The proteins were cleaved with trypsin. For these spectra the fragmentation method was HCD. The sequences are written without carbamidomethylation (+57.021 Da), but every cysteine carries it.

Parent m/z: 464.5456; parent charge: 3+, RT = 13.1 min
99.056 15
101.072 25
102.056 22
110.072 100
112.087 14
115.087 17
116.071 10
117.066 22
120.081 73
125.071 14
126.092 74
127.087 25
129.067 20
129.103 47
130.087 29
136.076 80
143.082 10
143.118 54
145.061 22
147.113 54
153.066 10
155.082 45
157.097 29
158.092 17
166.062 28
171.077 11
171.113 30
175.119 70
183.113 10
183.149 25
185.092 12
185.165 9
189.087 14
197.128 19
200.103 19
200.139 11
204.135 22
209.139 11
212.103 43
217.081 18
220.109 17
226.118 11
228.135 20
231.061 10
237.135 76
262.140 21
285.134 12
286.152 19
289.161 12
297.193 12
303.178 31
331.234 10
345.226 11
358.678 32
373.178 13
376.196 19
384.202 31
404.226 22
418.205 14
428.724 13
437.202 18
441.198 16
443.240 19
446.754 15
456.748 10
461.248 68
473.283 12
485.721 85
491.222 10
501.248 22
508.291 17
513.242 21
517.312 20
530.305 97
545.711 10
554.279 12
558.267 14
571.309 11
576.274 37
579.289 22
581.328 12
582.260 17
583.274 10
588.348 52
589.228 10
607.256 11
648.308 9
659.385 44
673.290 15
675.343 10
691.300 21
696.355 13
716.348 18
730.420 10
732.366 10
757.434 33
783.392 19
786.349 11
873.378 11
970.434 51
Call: VHFESTDDGTQR (prob. 99%)
Modified residues: none; Chemical formula: C57H86N18O23; Precursor error: +2.6 ppm; Bond coverage: 9 of 11; Order not fixed by the main ion series: V1-H2, S5-T6
Labelled peaks:
ion	m/z
immonium Q	101.072
immonium E	102.056
immonium H	110.072
immonium R-NH3	112.087
immonium F	120.081
y1-NH3	158.092
y1	175.119
a2	209.139
b2	237.135
y2-NH3	286.152
y2	303.178
b3	384.202
y3	404.226
y4-H2O	443.240
y4	461.248
b4	513.242
y5-H2O	558.267
y5	576.274
y6-H2O	673.290
y6	691.300